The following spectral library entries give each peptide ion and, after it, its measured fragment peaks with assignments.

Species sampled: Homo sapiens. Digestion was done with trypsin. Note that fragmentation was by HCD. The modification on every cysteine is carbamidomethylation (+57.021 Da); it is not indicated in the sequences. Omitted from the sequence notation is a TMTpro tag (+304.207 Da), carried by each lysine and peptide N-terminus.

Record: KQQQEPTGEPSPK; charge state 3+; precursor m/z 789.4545
(157.097; 41) [PS-CO internal]
(185.092; 59) [PS internal]
(227.842; 162)
(230.170; 179)
(233.180; 85)
(256.129; 42) [PTG internal]
(274.689; 77) [y_2++]
(305.213; 136) [intact tag]
(357.176; 54)
(366.732; 50) [y_4++]
(369.261; 58) [b_1++]
(385.171; 108) [EPTG internal]
(387.236; 46)
(388.286; 67)
(433.289; 65) [b_2++]
(451.318; 140) [y_1]
(483.322; 41)
(497.319; 127) [b_3++]
(548.371; 903) [y_2]
(558.813; 79) [y_8++]
(561.348; 257) [b_4++]
(611.872; 188)
(625.366; 52)
(625.870; 679) [b_5++]
(635.403; 131) [y_3]
(674.395; 59) [b_6++]
(724.919; 117) [b_7++]
(731.453; 41)
(732.455; 999) [y_4]
(737.515; 101) [b_1]
(753.430; 86) [b_8++]
(783.449; 130) [p-H2O+++]
(803.954; 96)
(808.946; 42) [b_9-H2O++]
(817.951; 654) [b_9++]
(865.570; 61) [b_2]
(909.993; 71) [b_11++]
(918.518; 143) [y_6]
(993.632; 69) [b_3]
(1019.566; 60) [y_7]
(1031.572; 43)
(1069.093; 61)
(1088.600; 40)
(1089.595; 56)
(1090.597; 77)
(1093.604; 55)
(1094.604; 93)
(1095.609; 99)
(1096.608; 103)
(1102.612; 100)
(1103.109; 251)
(1106.115; 276)
(1116.618; 405) [y_8]
(1121.689; 79) [b_4]
(1222.737; 46) [a_5]
(1245.658; 52) [y_9]
(1250.731; 237) [b_5]
(1474.760; 70)
(1478.774; 49)
(1479.781; 62)
(1634.897; 110) [b_9]
(2044.074; 44)
(2046.070; 51)
(2056.100; 56)
Assignment confidence: secure, 99%

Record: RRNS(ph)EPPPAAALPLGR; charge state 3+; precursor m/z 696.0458
(120.081; 58)
(169.097; 46) [PA internal]
(171.076; 74)
(175.119; 173) [y_1]
(183.149; 88) [LP-CO internal]
(199.107; 98) [EP-CO internal]
(211.144; 71) [LP internal]
(227.102; 70) [EP internal]
(227.843; 73)
(230.170; 116)
(233.180; 51)
(305.214; 115) [intact tag]
(311.171; 57) [PAAA internal]
(323.224; 277)
(388.287; 56)
(400.744; 171) [b_4-H3PO4++]
(408.223; 54) [PPAAA internal]
(425.250; 72) [y_4-NH3]
(442.276; 121) [y_4]
(451.266; 49)
(451.319; 277)
(456.751; 76)
(465.265; 244) [b_5-H3PO4++]
(474.270; 51)
(481.792; 104) [y_10++]
(505.277; 68) [PPPAAA internal]
(513.791; 61) [b_6-H3PO4++]
(514.253; 97) [b_5++]
(519.804; 46)
(530.317; 99) [y_11++]
(548.372; 69)
(580.361; 98)
(590.373; 128)
(626.397; 47) [y_6]
(643.841; 86)
(647.102; 76)
(647.351; 65)
(649.380; 47)
(657.382; 50)
(657.712; 224)
(663.386; 999) [p-H3PO4+++]
(667.393; 269)
(669.390; 246)
(671.847; 60)
(690.372; 62) [p-NH3+++]
(768.471; 72) [y_8]
(773.939; 49) [b_12-H3PO4++]
(778.423; 49)
(796.433; 53)
(800.478; 75) [b_4-H3PO4]
(865.523; 239) [y_9]
(893.491; 72)
(905.996; 61)
(908.003; 64)
(914.509; 74)
(916.520; 76)
(928.005; 62) [b_14++]
(928.505; 100) [b_14++ isotope]
(929.510; 123)
(962.575; 164) [y_10]
(1027.500; 56) [b_5]
(1059.628; 488) [y_11]
(1170.661; 52) [y_12-H2O]
(1188.671; 46) [y_12]
Assignment confidence: secure, 99%